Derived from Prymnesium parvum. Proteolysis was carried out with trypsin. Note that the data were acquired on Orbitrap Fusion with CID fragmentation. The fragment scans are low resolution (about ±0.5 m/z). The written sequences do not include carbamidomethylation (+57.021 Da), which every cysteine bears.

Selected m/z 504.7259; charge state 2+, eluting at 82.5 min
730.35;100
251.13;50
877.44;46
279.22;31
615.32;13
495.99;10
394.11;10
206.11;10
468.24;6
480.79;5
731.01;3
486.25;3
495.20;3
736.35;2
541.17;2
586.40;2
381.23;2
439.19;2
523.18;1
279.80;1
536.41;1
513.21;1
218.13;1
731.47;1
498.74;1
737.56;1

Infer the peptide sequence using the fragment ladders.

Precursor: m/z 504.7259; charge: 2+; neutral mass: 1007.437 Da.

y ladder, read from the C-terminal end, beginning with water plus a proton (19.018):
y2 218.13: +199.11 = a gap that may be A + K/Q (this step gives no order)
y3 381.23: +163.10 = Y
y4 468.24: +87.01 = S
y5 615.32: +147.08 = F
y6 730.35: +115.03 = D
y7 877.44: +147.09 = F
MH+ - last y ion: 131.00 = M

The b-ion series, read from the N-terminus, with a start of 1.007 (one proton):
b2 279.22: +278.21 = a gap that may be D + Y, or F + M, or M + M(+15.99) (this step gives no order)
b3 394.11: +114.89 = D

Reading, N- to C-terminus: MFDFSY<gap 199.11> (unresolved stretches are given as masses).

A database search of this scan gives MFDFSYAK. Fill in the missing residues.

AK accounts for the 199.11 gap (calc. 199.132).
Peptide mass: 1007.442 Da (calculated).

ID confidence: 0.99
Peak annotations: 218.13 -> y2+ +AK, 381.23 -> y3+ +Y, 468.24 -> y4+ +S, 615.32 -> y5+ +F, 730.35 -> y6+ +D, 877.44 -> y7+ +F, 279.22 -> b2+ +MF, 394.11 -> b3+ +D, 523.18 -> b4-H2O+, 251.13 -> a2+, 495.99 -> p-H2O++